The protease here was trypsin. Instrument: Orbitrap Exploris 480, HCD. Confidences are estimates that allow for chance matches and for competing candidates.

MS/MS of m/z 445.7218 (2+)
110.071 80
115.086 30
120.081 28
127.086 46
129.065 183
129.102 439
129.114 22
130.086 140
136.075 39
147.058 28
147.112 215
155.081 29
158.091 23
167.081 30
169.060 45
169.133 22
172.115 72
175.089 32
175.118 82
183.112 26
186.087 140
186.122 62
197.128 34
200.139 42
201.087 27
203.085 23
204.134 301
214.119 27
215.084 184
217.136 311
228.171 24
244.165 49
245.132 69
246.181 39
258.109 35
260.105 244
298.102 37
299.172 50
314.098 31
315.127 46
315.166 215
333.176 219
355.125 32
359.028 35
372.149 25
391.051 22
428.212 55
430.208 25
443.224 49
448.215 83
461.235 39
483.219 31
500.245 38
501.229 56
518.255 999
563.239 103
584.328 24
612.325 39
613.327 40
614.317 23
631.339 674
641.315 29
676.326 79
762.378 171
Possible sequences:
  GAMLGQEGK, 99%
Modified residues: none
Molecular formula: C36H63N11O13S
Calculated mass: 889.4328 Da
Cleavages seen: 7 of 8
Observed mass: 889.429 Da
Annotation:
| m/z | ion |
|---|---|
| 518.255 | y5+ |
| 631.339 | y6+ |
| 129.102 | y1-H2O+ |
| 217.136 | internal ML-CO |
| 204.134 | y2+ |
| 260.105 | b3+ |
| 333.176 | y3+ |
| 147.112 | y1+ |
| 315.166 | y3-H2O+ |
| 129.065 | b2+ |
| 762.378 | y7+ |
| 186.087 | internal GQ |
| 130.086 | y1-NH3+ |
| 245.132 | internal ML |
| 186.122 | y2-H2O+ |
| 501.229 | y5-NH3+ |
| 428.212 | internal LGQE |
| 299.172 | internal LGQ |
| 443.224 | y4-H2O+ |
| 315.127 | internal GQE |
| 613.327 | y6-H2O+ |
| 461.235 | y4+ |
| 500.245 | y5-H2O+ |
| 258.109 | internal QE |
| 175.089 | internal AM-CO |
| 430.208 | b5+ |
| 372.149 | internal GQEG |
| 614.317 | y6-NH3+ |
| 158.091 | internal GQ-CO |
| 203.085 | internal AM |